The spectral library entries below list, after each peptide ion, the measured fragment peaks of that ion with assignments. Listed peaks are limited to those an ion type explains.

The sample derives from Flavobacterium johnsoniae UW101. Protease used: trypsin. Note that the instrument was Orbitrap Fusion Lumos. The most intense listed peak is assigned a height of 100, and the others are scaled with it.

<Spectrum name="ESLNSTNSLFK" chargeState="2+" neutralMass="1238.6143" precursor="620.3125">
<mz_values>910.460 796.418 294.181 893.434 199.071 147.112 709.386 608.339 494.296 173.128 312.155 217.081 120.080 189.087 129.102 228.134 130.085 1024.549 1023.542 202.082 315.165 892.448 200.139 407.264 201.123 183.112 426.197 276.170 1110.578 778.406 513.226 1006.527 779.397</mz_values>
<intensity_values>100 85 54 46 39 37 37 27 27 25 25 23 23 20 20 16 15 13 12 12 11 10 10 10 9 9 8 8 7 7 6 5 5</intensity_values>
<ann>"y8" "y7" "y2" "y8-17" "b2-18" "y1" "y6" "y5" "y4" "internal SL-28" "b3-18" "b2" "immonium F" "a2" "y1-18" "internal LN" "y1-17" "y9 isotope" "y9" "internal NS" "internal SLN" "y8-18" "internal LN-28" "y3" "internal SL" "internal SL-18" "b4-18" "y2-18" "y10" "y7-18" "b5-18" "y9-17" "y7-17"</ann>
</Spectrum>
Match probability: 0.99

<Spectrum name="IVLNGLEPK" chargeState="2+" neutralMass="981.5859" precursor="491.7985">
<mz_values>185.164 770.438 244.165 213.159 657.355 869.505 355.197 414.198 543.312 285.155 129.102 226.155 640.329 147.112 228.134 753.417 373.207 398.239 300.155 130.086 200.139</mz_values>
<intensity_values>100 84 56 40 25 19 17 16 15 12 8 7 6 6 5 4 4 4 3 2 2</intensity_values>
<ann>"a2" "y7" "y2" "b2" "y6" "y8" "y3-18" "internal NGLE" "y5" "internal LNG" "y1-18" "y2-18" "y6-17" "y1" "internal LN" "y7-17" "y3" "internal LNGL" "internal GLE" "y1-17" "internal LN-28"</ann>
</Spectrum>
Match probability: 0.99

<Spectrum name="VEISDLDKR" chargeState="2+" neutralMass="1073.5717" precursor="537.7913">
<mz_values>733.383 846.465 229.118 201.123 303.213 423.737 975.507 646.351 175.118 488.258 367.195 479.251 531.325 316.150</mz_values>
<intensity_values>100 95 88 71 69 25 23 21 17 14 14 13 12 5</intensity_values>
<ann>"y6" "y7" "b2" "a2" "y2" "y7^2" "y8" "y5" "y1" "y8^2" "y6^2" "y8-18^2" "y4" "internal ISD"</ann>
</Spectrum>
Match probability: 0.99

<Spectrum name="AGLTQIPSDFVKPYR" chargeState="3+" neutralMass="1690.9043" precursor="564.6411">
<mz_values>554.792 1108.577 230.113 435.234 611.335 242.150 1011.522 809.465 214.154 343.198 197.128 175.119 325.187 1221.665 662.399 300.118 506.267 924.491 215.139 447.187 462.749 453.245 666.855 185.091 224.138 211.143 212.102 298.175 157.097</mz_values>
<intensity_values>100 86 53 27 22 21 21 18 17 16 13 11 11 10 10 9 9 8 7 7 7 6 6 6 5 5 5 5 4</intensity_values>
<ann>"y9^2" "y9" "internal TQ" "y3" "y10^2" "b3" "y8" "y6" "a3" "b4" "internal LT-18" "y1" "b4-18" "y10" "y5" "internal PSD" "y8^2" "y7" "internal LT" "internal PSDF" "y7^2" "b5-18" "y11-17^2" "internal PS" "b3-18" "internal IP" "internal TQ-18" "internal IPS" "internal PS-28"</ann>
</Spectrum>
Match probability: 0.99